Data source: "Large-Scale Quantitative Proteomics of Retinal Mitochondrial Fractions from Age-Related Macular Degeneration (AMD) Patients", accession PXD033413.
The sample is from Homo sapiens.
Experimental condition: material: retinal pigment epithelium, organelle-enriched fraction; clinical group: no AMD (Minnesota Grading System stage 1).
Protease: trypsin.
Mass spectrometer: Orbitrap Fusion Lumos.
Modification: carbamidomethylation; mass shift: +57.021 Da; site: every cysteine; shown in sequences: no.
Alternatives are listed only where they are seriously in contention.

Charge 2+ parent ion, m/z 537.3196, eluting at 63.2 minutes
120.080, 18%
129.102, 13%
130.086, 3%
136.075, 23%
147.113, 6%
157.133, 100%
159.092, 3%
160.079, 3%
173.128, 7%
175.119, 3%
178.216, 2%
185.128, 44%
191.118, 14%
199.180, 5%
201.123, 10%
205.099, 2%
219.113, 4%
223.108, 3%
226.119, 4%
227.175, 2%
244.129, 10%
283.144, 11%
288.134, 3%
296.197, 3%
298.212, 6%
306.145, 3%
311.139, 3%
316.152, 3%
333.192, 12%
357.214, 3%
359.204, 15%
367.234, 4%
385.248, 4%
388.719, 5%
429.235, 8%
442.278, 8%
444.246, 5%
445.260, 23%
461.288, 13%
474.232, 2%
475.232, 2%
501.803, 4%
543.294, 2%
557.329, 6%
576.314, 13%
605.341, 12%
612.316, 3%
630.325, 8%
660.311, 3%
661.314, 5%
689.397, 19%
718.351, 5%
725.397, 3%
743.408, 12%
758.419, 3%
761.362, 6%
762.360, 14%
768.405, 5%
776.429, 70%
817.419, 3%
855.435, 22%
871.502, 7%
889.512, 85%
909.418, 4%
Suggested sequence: AILSLDKWK
Probability: 0.99
Mods: none | Molecular formula: C51H84N12O13 | Precursor error: -3.2 ppm | Share of listed intensity explained: 68% | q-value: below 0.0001 | From protein: Solute carrier family 23 member 2 (SLC23A2, Q9UGH3) | Residues the ladder does not order: none
Explained peaks:
129.102: y1-H2O
130.086: y1-NH3
147.113: y1
157.133: a2
159.092: immonium W
173.128: internal-LS-CO
185.128: b2
199.180: internal-IL-CO
201.123: internal-LS
227.175: internal-IL
244.129: internal-DK
298.212: b3
316.152: internal-SLD
333.192: y2
357.214: internal-LDK
367.234: b4-H2O
385.248: b4
388.719: y6^2
429.235: internal-LSLD
444.246: internal-SLDK
445.260: y7^2
461.288: y3
501.803: y8^2
543.294: internal-LDKW
576.314: y4
689.397: y5
758.419: y6-H2O
776.429: y6
871.502: y7-H2O
889.512: y7
Probably mixed in: YFTWDPSR (2+), giving y1 175.119, b2 311.139, y3 359.204, y4 474.232, y5 660.311, y6 761.362